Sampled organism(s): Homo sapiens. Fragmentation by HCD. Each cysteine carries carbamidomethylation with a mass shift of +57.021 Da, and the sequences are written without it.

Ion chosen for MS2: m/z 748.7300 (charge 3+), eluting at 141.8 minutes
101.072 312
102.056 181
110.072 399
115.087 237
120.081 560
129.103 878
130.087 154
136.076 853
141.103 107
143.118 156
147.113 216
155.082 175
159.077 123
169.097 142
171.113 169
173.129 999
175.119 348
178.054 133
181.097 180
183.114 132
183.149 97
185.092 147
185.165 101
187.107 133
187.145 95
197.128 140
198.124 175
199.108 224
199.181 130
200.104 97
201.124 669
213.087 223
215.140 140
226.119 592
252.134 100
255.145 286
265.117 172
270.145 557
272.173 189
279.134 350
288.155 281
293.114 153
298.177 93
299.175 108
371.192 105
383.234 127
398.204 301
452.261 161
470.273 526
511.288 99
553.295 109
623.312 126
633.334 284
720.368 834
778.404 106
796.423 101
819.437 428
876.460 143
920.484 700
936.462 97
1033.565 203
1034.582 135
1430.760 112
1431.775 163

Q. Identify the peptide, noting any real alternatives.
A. SLSLSTPQPTAQITVSYPTPR - probable, 90%

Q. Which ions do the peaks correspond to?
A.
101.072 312 imm Q
102.056 181 unknown
110.072 399 unknown
115.087 237 unknown
120.081 560 unknown
129.103 878 unknown
130.087 154 unknown
136.076 853 imm Y
141.103 107 unknown
143.118 156 unknown
147.113 216 unknown
155.082 175 unknown
159.077 123 unknown
169.097 142 internal-VS-H2O
171.113 169 internal-TP-CO
173.129 999 a2
175.119 348 y1
178.054 133 unknown
181.097 180 internal-TP-H2O
183.114 132 b2-H2O
183.149 97 unknown
185.092 147 unknown
185.165 101 unknown
187.107 133 internal-VS
187.145 95 internal-IT-CO
197.128 140 internal-IT-H2O
198.124 175 internal-PQ-CO
199.108 224 internal-TP
199.181 130 unknown
200.104 97 internal-AQ
201.124 669 b2
213.087 223 unknown
215.140 140 internal-IT
226.119 592 internal-PQ
252.134 100 unknown
255.145 286 y2-NH3
265.117 172 unknown
270.145 557 b3-H2O
272.173 189 y2
279.134 350 unknown
288.155 281 b3
293.114 153 unknown
298.177 93 unknown
299.175 108 unknown
371.192 105 unknown
383.234 127 b4-H2O
398.204 301 internal-QPTA
452.261 161 y4-H2O
470.273 526 y4
511.288 99 internal-PTAQI
553.295 109 unknown
623.312 126 internal-PQPTAQ
633.334 284 y5
720.368 834 y6
778.404 106 unknown
796.423 101 b8-H2O
819.437 428 y7
876.460 143 unknown
920.484 700 y8
936.462 97 unknown
1033.565 203 y9
1034.582 135 unknown
1430.760 112 y13
1431.775 163 y13 13C

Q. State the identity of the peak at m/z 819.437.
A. m/z 819.437 is y7: the last 7 residues (VSYPTPR), charge 1+.